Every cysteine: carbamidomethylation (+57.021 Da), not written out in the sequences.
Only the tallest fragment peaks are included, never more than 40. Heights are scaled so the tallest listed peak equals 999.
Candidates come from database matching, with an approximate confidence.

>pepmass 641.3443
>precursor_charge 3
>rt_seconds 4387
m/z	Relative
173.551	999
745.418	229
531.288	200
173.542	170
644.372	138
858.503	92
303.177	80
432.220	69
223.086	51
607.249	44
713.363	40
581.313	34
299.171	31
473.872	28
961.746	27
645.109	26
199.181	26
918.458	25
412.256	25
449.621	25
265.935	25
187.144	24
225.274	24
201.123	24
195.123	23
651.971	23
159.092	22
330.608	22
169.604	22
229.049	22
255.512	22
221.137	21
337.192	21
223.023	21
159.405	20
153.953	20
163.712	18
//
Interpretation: QGLIWDFGFLTLVEQR (prob. 0.99)
Modifications: none | Calculated monoisotopic mass: 1921.0098 Da | Precursor mass error: +0.7 ppm | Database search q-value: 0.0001 | From protein: Signal transducer and activator of transcription 2 (Stat2, Q9WVL2) | Position in protein: 393-408 | Taxon: Mus musculus | Neutral mass: 1921.011 Da | Order not fixed by the main ion series: Q1-L3, W5-D6, F7-F9, Q15-R16
Assignments: {"imm(W)": 159.092, "b3": 299.171, "y2": 303.177, "b4": 412.256, "y3": 432.220, "y4": 531.288, "b5-NH3": 581.313, "y5": 644.372, "b6": 713.363, "y6": 745.418, "y7": 858.503}

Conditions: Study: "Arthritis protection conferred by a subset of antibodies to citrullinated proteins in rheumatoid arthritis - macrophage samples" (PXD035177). The sample derives from Mus musculus. The study tests whether monoclonal anti-citrullinated protein antibodies from rheumatoid arthritis patients are pathogenic or protective in mouse arthritis models. For this dataset, proteins from LPS-stimulated mouse macrophages were immunoprecipitated with biotinylated monoclonal antibodies (E4, the L2 antibody and the E4 mutant) to compare which proteins each antibody binds. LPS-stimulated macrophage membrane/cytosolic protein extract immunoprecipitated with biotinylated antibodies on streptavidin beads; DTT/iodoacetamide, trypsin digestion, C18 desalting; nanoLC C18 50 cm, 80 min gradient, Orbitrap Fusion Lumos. Proteins were cut into peptides with trypsin. The instrument was Orbitrap Fusion Lumos, and the fragmentation method was HCD.